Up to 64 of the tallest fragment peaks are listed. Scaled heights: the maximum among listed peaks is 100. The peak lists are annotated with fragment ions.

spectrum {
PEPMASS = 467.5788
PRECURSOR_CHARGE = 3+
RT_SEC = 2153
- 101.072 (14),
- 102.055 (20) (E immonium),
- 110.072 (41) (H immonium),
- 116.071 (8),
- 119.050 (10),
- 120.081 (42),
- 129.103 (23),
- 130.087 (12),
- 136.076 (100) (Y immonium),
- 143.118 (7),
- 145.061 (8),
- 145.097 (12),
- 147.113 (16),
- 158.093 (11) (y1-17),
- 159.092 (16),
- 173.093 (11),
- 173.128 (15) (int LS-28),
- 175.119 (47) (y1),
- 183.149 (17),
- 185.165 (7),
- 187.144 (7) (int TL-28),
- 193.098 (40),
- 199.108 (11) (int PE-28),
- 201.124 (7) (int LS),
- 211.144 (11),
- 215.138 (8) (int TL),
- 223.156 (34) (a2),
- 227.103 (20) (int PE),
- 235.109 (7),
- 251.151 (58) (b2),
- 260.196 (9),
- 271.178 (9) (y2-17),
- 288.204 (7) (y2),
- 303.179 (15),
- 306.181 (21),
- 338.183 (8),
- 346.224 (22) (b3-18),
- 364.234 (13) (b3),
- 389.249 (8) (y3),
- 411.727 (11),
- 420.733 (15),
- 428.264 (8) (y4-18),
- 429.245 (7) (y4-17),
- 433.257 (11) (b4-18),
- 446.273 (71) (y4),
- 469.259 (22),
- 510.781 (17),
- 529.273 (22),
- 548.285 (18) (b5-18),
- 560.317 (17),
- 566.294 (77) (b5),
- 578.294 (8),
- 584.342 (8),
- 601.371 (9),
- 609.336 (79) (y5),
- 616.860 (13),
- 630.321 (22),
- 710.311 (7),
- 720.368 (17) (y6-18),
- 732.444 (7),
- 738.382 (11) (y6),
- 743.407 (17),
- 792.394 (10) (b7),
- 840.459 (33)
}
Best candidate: HLLSDPEYGTLR
Reliability: almost certain
Other possibilities: none close
Formula: C62H97N17O20 | Precursor mass error: +3.6 ppm | Backbone bonds with an ion: 9 of 11 | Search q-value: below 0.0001 | Source protein: Alkyl hydroperoxide reductase AhpD (ahpD, A0ABY6IEJ6) | Protein positions: 89-100 | Neutral mass: 1399.715 Da | Residues the ladder does not order: H1-L2, S4-D5

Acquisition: Taxonomy: Streptomyces peucetius subsp. caesius. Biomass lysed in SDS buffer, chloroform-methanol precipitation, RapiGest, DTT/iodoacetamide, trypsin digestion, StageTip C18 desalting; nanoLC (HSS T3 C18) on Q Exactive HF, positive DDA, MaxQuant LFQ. The proteins were cleaved with trypsin. Mass spectrometer Q Exactive HF, fragmentation HCD.